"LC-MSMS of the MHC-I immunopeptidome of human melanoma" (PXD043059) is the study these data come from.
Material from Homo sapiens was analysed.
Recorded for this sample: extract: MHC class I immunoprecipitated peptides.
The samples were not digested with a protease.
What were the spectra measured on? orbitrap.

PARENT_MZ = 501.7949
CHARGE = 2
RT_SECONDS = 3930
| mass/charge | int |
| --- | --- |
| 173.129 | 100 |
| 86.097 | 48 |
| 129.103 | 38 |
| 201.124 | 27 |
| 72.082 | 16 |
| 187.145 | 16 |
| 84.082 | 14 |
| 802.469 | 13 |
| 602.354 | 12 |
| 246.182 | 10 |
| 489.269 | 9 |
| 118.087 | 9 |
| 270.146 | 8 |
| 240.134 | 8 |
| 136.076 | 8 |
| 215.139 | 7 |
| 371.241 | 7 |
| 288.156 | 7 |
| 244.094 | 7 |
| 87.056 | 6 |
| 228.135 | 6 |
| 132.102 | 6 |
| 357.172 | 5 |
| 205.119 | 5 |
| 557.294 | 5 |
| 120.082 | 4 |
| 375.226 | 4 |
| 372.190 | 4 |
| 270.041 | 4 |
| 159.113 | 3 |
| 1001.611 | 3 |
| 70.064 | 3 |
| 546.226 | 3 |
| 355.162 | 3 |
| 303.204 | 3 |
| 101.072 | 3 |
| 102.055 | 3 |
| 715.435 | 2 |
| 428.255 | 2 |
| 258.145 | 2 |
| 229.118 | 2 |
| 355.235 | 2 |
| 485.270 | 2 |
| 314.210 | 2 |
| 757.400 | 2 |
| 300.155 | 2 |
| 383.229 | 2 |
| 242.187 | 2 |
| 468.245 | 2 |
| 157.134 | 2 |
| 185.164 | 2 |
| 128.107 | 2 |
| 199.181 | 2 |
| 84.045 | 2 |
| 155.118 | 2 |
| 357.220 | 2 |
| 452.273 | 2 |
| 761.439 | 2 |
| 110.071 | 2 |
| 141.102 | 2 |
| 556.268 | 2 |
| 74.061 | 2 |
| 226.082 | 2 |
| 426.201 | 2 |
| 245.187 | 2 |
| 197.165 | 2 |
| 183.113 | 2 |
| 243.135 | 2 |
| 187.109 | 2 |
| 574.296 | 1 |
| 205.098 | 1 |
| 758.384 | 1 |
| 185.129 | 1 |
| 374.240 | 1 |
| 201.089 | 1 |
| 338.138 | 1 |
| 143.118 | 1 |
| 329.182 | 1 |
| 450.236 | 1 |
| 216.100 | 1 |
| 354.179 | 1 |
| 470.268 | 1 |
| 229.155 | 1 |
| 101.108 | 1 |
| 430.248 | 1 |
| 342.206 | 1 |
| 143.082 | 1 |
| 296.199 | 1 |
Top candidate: SLSIINEKV, 0.99
PTMs: none
Calculated mass: 1001.5757 Da
Precursor mass error: -0.5 ppm
Matched intensity: 64%
Bond coverage: 7 of 8
Species: Homo sapiens
Observed mass: 1001.575 Da
Assigned peaks:
| m/z | ion |
|---|---|
| 72.082 | immonium V |
| 84.045 | immonium E-H2O |
| 84.082 | immonium K-NH3 |
| 86.097 | immonium L/I |
| 87.056 | immonium N |
| 101.108 | immonium K |
| 102.055 | immonium E |
| 118.087 | y1 |
| 173.129 | a2 |
| 183.113 | b2-H2O |
| 201.124 | b2 |
| 216.100 | NE-CO internal |
| 226.082 | NE-H2O internal |
| 228.135 | IN internal |
| 229.155 | y2-NH3 |
| 240.134 | EK-H2O internal |
| 244.094 | NE internal |
| 246.182 | y2 |
| 258.145 | EK internal |
| 270.146 | b3-H2O |
| 288.156 | b3 |
| 296.199 | LSI-H2O internal |
| 314.210 | LSI internal |
| 354.179 | NEK-H2O internal |
| 372.190 | NEK internal |
| 375.226 | y3 |
| 383.229 | b4-H2O |
| 428.255 | SIIN internal |
| 485.270 | INEK internal |
| 489.269 | y4 |
| 602.354 | y5 |
| 715.435 | y6 |
| 802.469 | y7 |